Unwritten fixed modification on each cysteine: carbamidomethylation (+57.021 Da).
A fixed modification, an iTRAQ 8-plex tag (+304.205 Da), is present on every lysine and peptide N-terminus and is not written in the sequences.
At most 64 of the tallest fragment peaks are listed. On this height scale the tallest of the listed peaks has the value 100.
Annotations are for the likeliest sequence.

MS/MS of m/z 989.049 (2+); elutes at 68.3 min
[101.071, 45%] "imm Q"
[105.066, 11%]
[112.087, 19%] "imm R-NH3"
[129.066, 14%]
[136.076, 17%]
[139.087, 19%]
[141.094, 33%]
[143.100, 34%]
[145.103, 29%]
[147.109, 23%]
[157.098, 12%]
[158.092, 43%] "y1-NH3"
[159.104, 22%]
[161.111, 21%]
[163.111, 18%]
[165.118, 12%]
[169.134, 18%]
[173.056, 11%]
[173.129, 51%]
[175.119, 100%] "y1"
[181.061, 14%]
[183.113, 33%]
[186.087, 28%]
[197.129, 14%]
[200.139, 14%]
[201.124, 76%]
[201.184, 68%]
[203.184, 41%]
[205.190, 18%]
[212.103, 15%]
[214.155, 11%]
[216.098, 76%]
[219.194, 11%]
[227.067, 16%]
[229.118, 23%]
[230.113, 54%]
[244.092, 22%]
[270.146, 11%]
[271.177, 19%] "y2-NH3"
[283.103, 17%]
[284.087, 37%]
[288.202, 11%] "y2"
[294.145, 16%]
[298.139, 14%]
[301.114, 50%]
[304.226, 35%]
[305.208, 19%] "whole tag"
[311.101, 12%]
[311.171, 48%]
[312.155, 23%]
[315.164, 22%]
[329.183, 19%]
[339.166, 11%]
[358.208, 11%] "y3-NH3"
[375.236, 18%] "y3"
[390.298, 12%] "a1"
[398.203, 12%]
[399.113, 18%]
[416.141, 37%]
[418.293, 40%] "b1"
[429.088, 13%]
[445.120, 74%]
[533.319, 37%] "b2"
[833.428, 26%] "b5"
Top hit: IDGQDISQVTQISLR
ID confidence: fairly confident
Mods: only the fixed ones
Formula: C77[13C]7H145N24[15N]O29
Monoisotopic mass: 1976.0845 Da
Explained intensity: 23%
Precursor neutral mass: 1976.083 Da
Residues the ladder does not order: G3-D5, I6-I12

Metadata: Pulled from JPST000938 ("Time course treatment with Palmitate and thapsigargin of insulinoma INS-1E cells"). Taxon: Rattus rattus. Experimental condition: material: INS-1E insulinoma cells; strain: INS-1E. The sample was digested using trypsin. Spectra were recorded on LTQ Orbitrap Velos using HCD fragmentation.